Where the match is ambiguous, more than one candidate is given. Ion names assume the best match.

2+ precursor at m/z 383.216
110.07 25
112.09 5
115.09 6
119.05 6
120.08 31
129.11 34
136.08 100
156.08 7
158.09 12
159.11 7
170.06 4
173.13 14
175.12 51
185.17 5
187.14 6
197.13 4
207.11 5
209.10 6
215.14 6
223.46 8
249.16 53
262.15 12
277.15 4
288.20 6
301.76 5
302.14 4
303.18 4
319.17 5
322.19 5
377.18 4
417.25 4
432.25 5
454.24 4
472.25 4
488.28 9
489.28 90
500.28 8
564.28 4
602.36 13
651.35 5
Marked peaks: 175.12: y1, 262.15: y2, 319.17: y3, 432.25: y4, 489.28: y5, 602.36: y6, 277.15: b2, 158.09: y1-NH3, 302.14: y3-NH3, 472.25: y5-NH3, 249.16: a2, 112.09: immonium R-NH3, 136.08: immonium Y
Call: YIGLGSR 0.99
Modified residues: none
Explained intensity: 61%
Backbone bonds with an ion: 6 of 6
Measured neutral mass: 764.417 Da
Termini: one end was not made by the enzyme
Order not shown by the fragments: none

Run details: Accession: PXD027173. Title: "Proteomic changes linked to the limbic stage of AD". The sample under study is from Homo sapiens. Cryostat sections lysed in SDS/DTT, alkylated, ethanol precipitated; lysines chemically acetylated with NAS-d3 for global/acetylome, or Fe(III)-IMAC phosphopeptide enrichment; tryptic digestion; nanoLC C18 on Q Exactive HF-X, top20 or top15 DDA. The sample: material: brain tissue, entorhinal cortex; clinical group: Alzheimer's disease (Braak stage III-IV); extract: NAS-d3 chemical acetylation, unenriched peptides (global proteome and acetylome). Protease: trypsin. MS2 fragmentation method: HCD.